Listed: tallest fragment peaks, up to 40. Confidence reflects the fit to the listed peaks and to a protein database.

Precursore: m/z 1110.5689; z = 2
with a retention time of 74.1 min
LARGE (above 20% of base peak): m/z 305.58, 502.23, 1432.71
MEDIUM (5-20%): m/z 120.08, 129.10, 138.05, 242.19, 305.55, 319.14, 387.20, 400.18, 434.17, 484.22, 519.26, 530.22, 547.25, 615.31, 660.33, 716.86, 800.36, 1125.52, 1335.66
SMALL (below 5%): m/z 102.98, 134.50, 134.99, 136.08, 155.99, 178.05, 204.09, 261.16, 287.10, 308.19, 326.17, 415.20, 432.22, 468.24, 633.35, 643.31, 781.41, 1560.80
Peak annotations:
* 120.08 = immonium F
* 242.19 = internal LK
* 261.16 = internal FL
* 287.10 = internal DGN
* 308.19 = internal PPI
* 319.14 = internal GNF
* 326.17 = internal PLD
* 400.18 = b(4)
* 432.22 = internal GNFL
* 434.17 = internal DGNF
* 519.26 = a(5)
* 530.22 = b(5)-NH3
* 547.25 = b(5)
* 643.31 = b(6)-NH3
* 660.33 = b(6)
* 716.86 = y(12)²⁺
* 800.36 = y(6)
* 1125.52 = y(9)
* 1335.66 = y(11)
* 1432.71 = y(12)
* 1560.80 = y(13)
Top hit: LDGNFLKPPIPLDLMMCFR [high, 90%]
Formula: C102H162N24O25S3
Monoisotopic mass: 2219.1305 Da
Precursor error: -3.3 ppm
Backbone bonds with an ion: 7 of 18
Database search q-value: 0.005
Protein: Prolargin (Prelp, Q9JK53)
Residues: 353-371
Protein's organism: Mus musculus
Measured neutral mass: 2219.123 Da

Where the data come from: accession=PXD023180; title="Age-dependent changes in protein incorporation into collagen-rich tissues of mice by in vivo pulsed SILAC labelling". This sample is of Mus musculus origin. Conditions of this sample: treatment: pulsed SILAC heavy lysine diet. The protein sample was treated with trypsin for digestion. The experiment used HCD for fragmentation.